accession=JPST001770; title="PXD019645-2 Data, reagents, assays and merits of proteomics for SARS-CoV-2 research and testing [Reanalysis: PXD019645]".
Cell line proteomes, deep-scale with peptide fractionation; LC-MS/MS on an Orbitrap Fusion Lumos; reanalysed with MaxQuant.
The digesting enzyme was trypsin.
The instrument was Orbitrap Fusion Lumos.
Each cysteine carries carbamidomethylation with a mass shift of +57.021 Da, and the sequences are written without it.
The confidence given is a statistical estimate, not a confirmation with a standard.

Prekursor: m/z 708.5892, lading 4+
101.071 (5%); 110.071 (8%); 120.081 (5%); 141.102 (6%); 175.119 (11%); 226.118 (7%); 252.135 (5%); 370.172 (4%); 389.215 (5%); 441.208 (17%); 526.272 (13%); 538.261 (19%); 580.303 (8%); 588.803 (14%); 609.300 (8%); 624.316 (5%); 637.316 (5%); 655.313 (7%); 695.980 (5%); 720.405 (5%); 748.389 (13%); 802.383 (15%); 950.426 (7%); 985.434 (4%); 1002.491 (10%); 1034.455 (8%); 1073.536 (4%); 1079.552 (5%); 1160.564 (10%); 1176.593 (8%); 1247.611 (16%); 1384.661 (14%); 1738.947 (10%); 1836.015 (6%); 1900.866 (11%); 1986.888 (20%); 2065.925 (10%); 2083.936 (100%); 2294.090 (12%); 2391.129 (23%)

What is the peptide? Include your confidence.
APQSGPPLPSSGNEQHSSASIFEHVDR [confident, 99%]

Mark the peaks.
imm. Q = 101.071, imm. H = 110.071, imm. F = 120.081, a2 = 141.102, y1 = 175.119, PQ internal = 226.118, GPP internal = 252.135, PQSG internal = 370.172, y3 = 389.215, b5 = 441.208, y4 = 526.272, b6 = 538.261, y5 = 655.313, a8 = 720.405, b8 = 748.389, y6 = 802.383, y17^2 = 950.426, y18-NH3^2 = 985.434, y8 = 1002.491, y9 = 1073.536, y10 = 1160.564, y11 = 1247.611, y12 = 1384.661, y18 = 1986.888, y19-H2O = 2065.925, y19 = 2083.936, y21 = 2294.090, y22 = 2391.129

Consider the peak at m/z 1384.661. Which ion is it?
For m/z 1384.661, the assignment is y12: the last 12 residues (HSSASIFEHVDR), charge 1+.

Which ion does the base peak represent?
At m/z 2083.936: y19, corresponding to the last 19 residues (PSSGNEQHSSASIFEHVDR), charge 1+.

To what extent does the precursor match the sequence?
The theoretical m/z is 708.5890, which gives an error of +0.2 ppm.